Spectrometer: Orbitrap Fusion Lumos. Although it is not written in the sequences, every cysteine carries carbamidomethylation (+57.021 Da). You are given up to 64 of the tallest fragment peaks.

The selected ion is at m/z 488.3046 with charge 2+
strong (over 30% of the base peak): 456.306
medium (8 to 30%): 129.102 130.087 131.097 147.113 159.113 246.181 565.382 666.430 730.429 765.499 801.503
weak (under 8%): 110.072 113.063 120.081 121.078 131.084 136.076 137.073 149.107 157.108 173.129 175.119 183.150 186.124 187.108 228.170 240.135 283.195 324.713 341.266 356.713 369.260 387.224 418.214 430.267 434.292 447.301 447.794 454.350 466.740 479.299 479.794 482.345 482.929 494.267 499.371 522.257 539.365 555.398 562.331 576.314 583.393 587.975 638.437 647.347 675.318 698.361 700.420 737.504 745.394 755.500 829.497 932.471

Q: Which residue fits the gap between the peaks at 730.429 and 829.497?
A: The residue matching the gap of 99.068 is valine (V), residue mass 99.068.

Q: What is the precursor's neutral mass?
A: With 1.00728 as the proton mass, (m/z − 1.00728) × 2 = 974.595 Da.

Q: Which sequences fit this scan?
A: {"RIVITM[Oxidation]VK": 0.99}

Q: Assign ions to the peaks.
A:
129.102 y1-H2O
130.087 y1-NH3
147.113 y1
228.170 y2-H2O
246.181 y2
283.195 b5-H2O++
341.266 a3
356.713 b6-H2O++
369.260 b3
430.267 y4-CH4SO
454.350 a4
456.306 precursor-CH4SO++
479.299 precursor-H2O++
479.794 precursor-NH3++
482.345 b4
494.267 y4
555.398 a5
565.382 b5-H2O
583.393 b5
666.430 b6-CH4SO
730.429 b6
755.500 y7-CH4SO
765.499 b7-CH4SO
801.503 a7
829.497 b7

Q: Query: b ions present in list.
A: b3, b4, b5, b6 and b7.